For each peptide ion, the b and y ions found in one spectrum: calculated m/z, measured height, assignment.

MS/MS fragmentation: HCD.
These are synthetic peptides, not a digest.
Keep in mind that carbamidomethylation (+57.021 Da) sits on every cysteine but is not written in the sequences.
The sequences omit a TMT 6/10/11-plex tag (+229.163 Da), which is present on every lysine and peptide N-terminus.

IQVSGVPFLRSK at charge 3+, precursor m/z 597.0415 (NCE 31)
343.2543 ... 460 b1
366.7501 ... 70 y4(2+)
376.2757 ... 110 y1
463.3078 ... 250 y2
471.3128 ... 260 b2
488.8107 ... 160 y6(2+)
566.8557 ... 70 y8(2+)
570.3813 ... 130 b3
610.3716 ... 370 y9(2+)
657.4133 ... 90 b4
659.9059 ... 330 y10(2+)
663.9084 ... 130 b10(2+)
707.4244 ... 40 b11(2+)
714.4348 ... 340 b5
723.9351 ... 1000 y11(2+)
813.5032 ... 610 b6
976.6141 ... 210 y6
1057.6244 ... 90 b8
1219.7361 ... 40 y9

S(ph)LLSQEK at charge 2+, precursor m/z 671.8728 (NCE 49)
376.2757 ... 1000 y1
397.1686 ... 320 b1
505.3183 ... 420 y2
510.2526 ... 30 b2
633.3769 ... 160 y3
720.4089 ... 340 y4
833.4930 ... 90 y5
946.5771 ... 30 y6

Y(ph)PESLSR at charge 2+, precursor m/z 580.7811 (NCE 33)
175.1190 ... 1000 y1
262.1510 ... 400 y2
344.6848 ... 10 y6(2+)
375.2350 ... 170 y3
462.2671 ... 670 y4
473.1999 ... 870 b1
570.2526 ... 30 b2
591.3097 ... 20 y5
688.3624 ... 640 y6
699.2952 ... 460 b3
786.3273 ... 260 b4
899.4113 ... 190 b5
986.4434 ... 150 b6

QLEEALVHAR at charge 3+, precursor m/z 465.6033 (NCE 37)
175.1190 ... 440 y1
192.1111 ... 390 y3(2+)
241.6453 ... 150 y4(2+)
246.1561 ... 290 y2
298.1874 ... 40 y5(2+)
333.7059 ... 30 y6(2+)
358.2288 ... 790 b1
383.2150 ... 890 y3
471.3128 ... 750 b2
482.2834 ... 940 y4
595.3674 ... 440 y5
600.3555 ... 790 b3
666.4045 ... 300 y6
729.3980 ... 1000 b4
795.4471 ... 180 y7
800.4351 ... 690 b5
913.5192 ... 150 b6
924.4897 ... 40 y8
1012.5876 ... 20 b7
1037.5739 ... 10 y9

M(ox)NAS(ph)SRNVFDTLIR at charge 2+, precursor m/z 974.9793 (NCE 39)
175.1190 ... 490 y1
288.2030 ... 50 y2
377.2056 ... 20 b1
401.2871 ... 50 y3
491.2485 ... 20 b2
502.3347 ... 1000 y4
562.2856 ... 10 b3
567.3250 ... 110 y9(2+)
610.8409 ... 60 y10(2+)
617.3617 ... 40 y5
694.3401 ... 30 y11(2+)
764.4301 ... 40 y6
863.4985 ... 100 y7
977.5414 ... 50 y8
1220.6746 ... 30 y10

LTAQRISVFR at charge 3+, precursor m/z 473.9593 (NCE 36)
175.1190 ... 920 y1
311.1896 ... 10 y5(2+)
322.1874 ... 200 y2
343.2543 ... 250 b1
389.2401 ... 60 y6(2+)
400.2530 ... 370 b5(2+)
421.2558 ... 180 y3
444.3019 ... 490 b2
453.2694 ... 50 y7(2+)
456.7950 ... 60 b6(2+)
488.7880 ... 80 y8(2+)
500.3111 ... 550 b7(2+)
508.2878 ... 1000 y4
515.3391 ... 580 b3
539.3118 ... 300 y9(2+)
549.8453 ... 540 b8(2+)
621.3719 ... 660 y5
623.3795 ... 410 b9(2+)
643.3976 ... 220 b4
912.5828 ... 10 b6
999.6149 ... 30 b7
1098.6832 ... 30 b8